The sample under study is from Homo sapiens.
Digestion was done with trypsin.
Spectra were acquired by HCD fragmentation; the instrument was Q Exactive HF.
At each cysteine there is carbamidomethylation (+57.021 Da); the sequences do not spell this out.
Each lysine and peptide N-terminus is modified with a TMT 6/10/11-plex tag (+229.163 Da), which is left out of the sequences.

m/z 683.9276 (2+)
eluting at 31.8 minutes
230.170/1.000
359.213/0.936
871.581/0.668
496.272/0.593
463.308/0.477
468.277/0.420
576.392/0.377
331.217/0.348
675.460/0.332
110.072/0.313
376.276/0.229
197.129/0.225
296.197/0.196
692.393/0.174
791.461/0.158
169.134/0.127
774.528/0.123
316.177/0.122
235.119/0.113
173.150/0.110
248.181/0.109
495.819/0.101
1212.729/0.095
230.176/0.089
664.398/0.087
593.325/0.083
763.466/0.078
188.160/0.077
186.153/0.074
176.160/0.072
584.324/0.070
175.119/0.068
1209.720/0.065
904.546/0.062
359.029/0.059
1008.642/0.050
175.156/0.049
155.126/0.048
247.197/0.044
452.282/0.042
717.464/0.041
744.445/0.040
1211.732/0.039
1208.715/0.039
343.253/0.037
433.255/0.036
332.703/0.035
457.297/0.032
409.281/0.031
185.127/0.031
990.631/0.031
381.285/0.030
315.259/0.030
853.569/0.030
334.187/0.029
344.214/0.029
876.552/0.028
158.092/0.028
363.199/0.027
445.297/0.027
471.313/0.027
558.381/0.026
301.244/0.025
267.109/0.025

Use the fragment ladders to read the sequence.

The uncharged mass of the precursor at m/z 683.9276 (2+) is 1365.841 Da.

y series, read from the C-terminus, starting from water plus a proton (19.018):
y1 376.276: +357.258 = K(+229.16)
y2 463.308: +87.032 = S
y3 576.392: +113.084 = L/I
y4 675.460: +99.068 = V
y5 774.528: +99.068 = V
y6 871.581: +97.053 = P
y7 1008.642: +137.061 = H
From the last y ion to the whole peptide (MH+): 358.21 = E with the terminal +229.16

The b series goes from the N-terminus, and its starting value is a proton (1.007):
b1 359.213: +358.206 = E with the terminal +229.16
b2 496.272: +137.059 = H
b3 593.325: +97.053 = P
b4 692.393: +99.068 = V
b5 791.461: +99.068 = V
b6 904.546: +113.085 = L/I
Whole peptide (MH+, less water) minus the last b ion: 444.29 = perhaps K(+229.16) + S (order unknown)

The match is EHPVVISK (calculated mass 1365.839 Da). Note that the steps do not separate L from I.

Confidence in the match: almost certain
Fragment annotation: 376.276 [y1], 463.308 [y2], 576.392 [y3], 675.460 [y4], 774.528 [y5], 871.581 [y6], 1008.642 [y7], 359.213 [b1], 496.272 [b2], 593.325 [b3], 692.393 [b4], 791.461 [b5], 904.546 [b6], 445.297 [y2-H2O], 558.381 [y3-H2O], 853.569 [y6-H2O], 990.631 [y7-H2O], 495.819 [y7-H2O++], 331.217 [a1], 468.277 [a2], 664.398 [a4], 763.466 [a5], 876.552 [a6], 169.134 [int PV-CO], 197.129 [int PV], 235.119 [int HP], 296.197 [int PVV], 334.187 [int HPV], 409.281 [int PVVI], 433.255 [int HPVV], 110.072 [imm. H], 230.170 [intact tag]